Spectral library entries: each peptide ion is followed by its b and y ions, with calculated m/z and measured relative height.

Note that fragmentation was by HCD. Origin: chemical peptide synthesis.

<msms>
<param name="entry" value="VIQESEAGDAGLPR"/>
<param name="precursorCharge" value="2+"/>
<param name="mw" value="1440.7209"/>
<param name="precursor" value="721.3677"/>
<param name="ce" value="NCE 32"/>
<mz>175.119 213.160 272.172 341.218 385.256 442.277 470.261 513.314 557.293 615.291 628.341 685.363 756.400 885.442 972.474 1101.517 1229.576 1342.660</mz>
<intensity>60 310 500 310 70 240 100 789 30 40 140 719 809 390 999 799 450 20</intensity>
<ann>"y_1" "b_2" "y_2" "b_3" "y_3" "y_4" "b_4" "y_5" "b_5" "y_12²⁺" "y_6" "y_7" "y_8" "y_9" "y_10" "y_11" "y_12" "y_13"</ann>
</msms>

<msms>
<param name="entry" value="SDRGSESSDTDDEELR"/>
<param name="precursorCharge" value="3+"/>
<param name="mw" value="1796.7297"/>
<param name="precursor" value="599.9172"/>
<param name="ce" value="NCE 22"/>
<mz>175.119 203.066 288.203 360.151 388.675 403.667 417.246 439.199 461.181 496.712 511.705 540.228 546.288 569.218 583.744 626.732 632.263 661.315 691.253 719.295 720.292 755.774 776.342 806.328 812.316 877.390 921.354 992.417 1022.402 1079.449</mz>
<intensity>128 42 170 149 106 106 191 425 744 149 850 128 213 425 85 234 276 617 128 383 106 149 999 298 42 553 425 298 64 85</intensity>
<ann>"y_1" "b_2" "y_2" "b_7²⁺" "y_6²⁺" "b_8²⁺" "y_3" "y_7²⁺" "b_9²⁺" "y_8²⁺" "b_10²⁺" "y_9²⁺" "y_4" "b_11²⁺" "y_10²⁺" "b_12²⁺" "b_6" "y_5" "b_13²⁺" "b_7" "y_13²⁺" "b_14²⁺" "y_6" "b_8" "b_15²⁺" "y_7" "b_9" "y_8" "b_10" "y_9"</ann>
</msms>

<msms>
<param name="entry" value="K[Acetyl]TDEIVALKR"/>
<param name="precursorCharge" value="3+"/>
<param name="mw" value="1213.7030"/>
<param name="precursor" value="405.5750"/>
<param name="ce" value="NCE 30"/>
<mz>175.119 208.653 244.171 272.160 293.705 303.214 350.247 387.187 414.769 416.298 472.282 487.335 516.230 522.806 586.404 629.314 699.488 728.383 828.530 943.557</mz>
<intensity>210 40 190 120 90 140 60 110 50 320 150 999 400 150 629 170 130 20 80 20</intensity>
<ann>"y_1" "y_3²⁺" "y_4²⁺" "b_2" "y_5²⁺" "y_2" "y_6²⁺" "b_3" "y_7²⁺" "y_3" "y_8²⁺" "y_4" "b_4" "y_9²⁺" "y_5" "b_5" "y_6" "b_6" "y_7" "y_8"</ann>
</msms>

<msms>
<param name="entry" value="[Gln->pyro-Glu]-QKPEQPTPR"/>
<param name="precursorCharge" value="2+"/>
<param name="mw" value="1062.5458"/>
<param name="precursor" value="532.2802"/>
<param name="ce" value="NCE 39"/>
<mz>175.119 235.640 240.134 272.172 337.187 373.219 412.717 466.230 470.272 594.288 598.331 691.341 727.373 824.426</mz>
<intensity>70 10 330 180 70 50 280 50 999 30 330 10 240 430</intensity>
<ann>"y_1" "y_4²⁺" "b_2" "y_2" "b_3" "y_3" "y_7²⁺" "b_4" "y_4" "b_5" "y_5" "b_6" "y_6" "y_7"</ann>
</msms>

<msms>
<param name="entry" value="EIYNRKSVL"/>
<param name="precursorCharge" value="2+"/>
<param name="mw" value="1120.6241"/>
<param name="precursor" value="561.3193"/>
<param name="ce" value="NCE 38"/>
<mz>132.102 231.170 243.134 358.724 440.256 446.238 446.297 495.772 496.798 602.398 676.341 716.441 804.436 879.505 891.468 990.537 992.589</mz>
<intensity>80 70 110 20 110 120 30 50 40 70 50 270 110 999 80 30 50</intensity>
<ann>"y_1" "y_2" "b_2" "y_6²⁺" "y_7²⁺" "b_7²⁺" "y_4" "b_8²⁺" "y_8²⁺" "y_5" "b_5" "y_6" "b_6" "y_7" "b_7" "b_8" "y_8"</ann>
</msms>

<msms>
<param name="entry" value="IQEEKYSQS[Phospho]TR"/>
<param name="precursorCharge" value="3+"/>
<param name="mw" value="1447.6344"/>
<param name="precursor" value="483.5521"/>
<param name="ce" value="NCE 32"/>
<mz>175.119 242.150 276.167 443.165 475.211 539.732 604.253 658.256 821.319 949.414</mz>
<intensity>909 919 899 230 290 250 180 999 959 210</intensity>
<ann>"y_1" "b_2" "y_2" "y_3" "y_7²⁺" "y_8²⁺" "y_9²⁺" "y_5" "y_6" "y_7"</ann>
</msms>

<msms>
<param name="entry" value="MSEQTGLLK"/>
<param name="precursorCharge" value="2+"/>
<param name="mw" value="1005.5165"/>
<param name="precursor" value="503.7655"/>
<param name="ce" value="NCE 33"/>
<mz>147.113 219.080 260.197 348.122 373.281 430.302 438.245 531.350 659.409 788.451 875.483</mz>
<intensity>250 220 250 30 80 270 20 410 280 440 999</intensity>
<ann>"y_1" "b_2" "y_2" "b_3" "y_3" "y_4" "y_8²⁺" "y_5" "y_6" "y_7" "y_8"</ann>
</msms>

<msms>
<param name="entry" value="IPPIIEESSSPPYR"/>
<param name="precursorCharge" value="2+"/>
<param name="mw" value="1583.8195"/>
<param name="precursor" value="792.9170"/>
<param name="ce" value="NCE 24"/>
<mz>175.119 211.144 308.197 421.281 532.288 534.365 619.320 663.408 687.849 706.352 736.375 922.427 1051.469 1053.546 1164.553 1277.637 1374.690</mz>
<intensity>20 170 30 50 100 50 30 30 110 20 999 50 80 20 60 20 330</intensity>
<ann>"y_1" "b_2" "b_3" "b_4" "y_4" "b_5" "y_5" "b_6" "y_12²⁺" "y_6" "y_13²⁺" "y_8" "y_9" "b_10" "y_10" "y_11" "y_12"</ann>
</msms>

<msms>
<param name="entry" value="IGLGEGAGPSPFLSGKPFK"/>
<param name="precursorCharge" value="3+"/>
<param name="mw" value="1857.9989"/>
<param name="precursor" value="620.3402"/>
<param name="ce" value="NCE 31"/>
<mz>147.113 171.113 284.197 294.181 332.195 341.218 388.737 391.234 462.271 470.261 510.797 519.329 527.282 554.313 576.350 598.320 602.840 631.351 655.341 663.382 666.869 695.380 752.394 759.901 776.466 788.412 839.426 844.954 873.465 923.535 1020.588 1083.547 1107.620 1204.672 1261.694 1332.731 1389.753</mz>
<intensity>160 599 140 100 70 80 70 999 20 90 719 80 20 90 290 70 340 709 130 859 170 629 10 130 519 619 180 90 330 210 589 100 120 190 180 20 30</intensity>
<ann>"y_1" "b_2" "b_3" "y_2" "y_6²⁺" "b_4" "y_7²⁺" "y_3" "y_8²⁺" "b_5" "y_9²⁺" "y_4" "b_6" "y_10²⁺" "y_5" "b_7" "y_11²⁺" "y_12²⁺" "b_8" "y_6" "y_13²⁺" "y_14²⁺" "b_9" "y_15²⁺" "y_7" "y_16²⁺" "b_10" "y_17²⁺" "y_18²⁺" "y_8" "y_9" "b_12" "y_10" "y_11" "y_12" "y_13" "y_14"</ann>
</msms>

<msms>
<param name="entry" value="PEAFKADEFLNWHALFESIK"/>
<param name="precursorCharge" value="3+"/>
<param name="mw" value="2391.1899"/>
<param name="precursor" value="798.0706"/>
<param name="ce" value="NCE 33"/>
<mz>147.113 227.103 260.197 298.140 347.229 445.208 472.764 476.271 565.803 573.303 622.825 623.340 736.424 759.367 793.375 807.461 817.422 828.894 874.936 885.436 888.410 910.454 944.520 958.970 974.502 1023.491 1035.478 1067.007 1083.555 1123.549 1130.599 1148.562 1244.642 1262.605</mz>
<intensity>845 999 246 938 338 277 338 261 77 92 92 400 353 277 230 891 123 261 92 215 200 369 768 108 338 108 230 108 92 92 307 292 292 261</intensity>
<ann>"y_1" "b_2" "y_2" "b_3" "y_3" "b_4" "y_8²⁺" "y_4" "y_9²⁺" "b_5" "y_10²⁺" "y_5" "y_6" "b_7" "b_13²⁺" "y_7" "y_13²⁺" "b_14²⁺" "y_14²⁺" "b_15²⁺" "b_8" "y_15²⁺" "y_8" "b_16²⁺" "y_16²⁺" "b_17²⁺" "b_9" "b_18²⁺" "y_18²⁺" "b_19²⁺" "y_9" "b_10" "y_10" "b_11"</ann>
</msms>

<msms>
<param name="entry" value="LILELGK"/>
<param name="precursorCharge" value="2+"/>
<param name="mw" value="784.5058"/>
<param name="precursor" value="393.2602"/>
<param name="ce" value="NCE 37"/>
<mz>147.113 204.134 227.175 317.218 446.261 559.345 672.429</mz>
<intensity>270 999 270 829 210 350 70</intensity>
<ann>"y_1" "y_2" "b_2" "y_3" "y_4" "y_5" "y_6"</ann>
</msms>

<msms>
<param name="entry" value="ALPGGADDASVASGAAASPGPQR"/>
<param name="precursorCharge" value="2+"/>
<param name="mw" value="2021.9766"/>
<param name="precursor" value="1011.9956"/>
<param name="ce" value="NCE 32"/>
<mz>175.119 185.128 400.230 457.252 467.261 554.305 641.337 697.315 712.374 768.352 783.411 854.448 855.384 911.469 919.935 954.453 976.477 998.501 1025.490 1069.538 1168.607 1255.639 1326.676 1441.703 1556.730 1627.767 1684.789 1741.810 1838.863</mz>
<intensity>50 20 40 20 10 480 230 10 150 30 200 100 20 330 999 10 20 569 10 909 310 440 270 200 150 50 40 90 70</intensity>
<ann>"y_1" "b_2" "y_3" "y_4" "b_6" "y_5" "y_6" "b_8" "y_7" "b_9" "y_8" "y_9" "b_10" "y_10" "y_21²⁺" "b_11" "y_22²⁺" "y_11" "b_12" "y_12" "y_13" "y_14" "y_15" "y_16" "y_17" "y_18" "y_19" "y_20" "y_21"</ann>
</msms>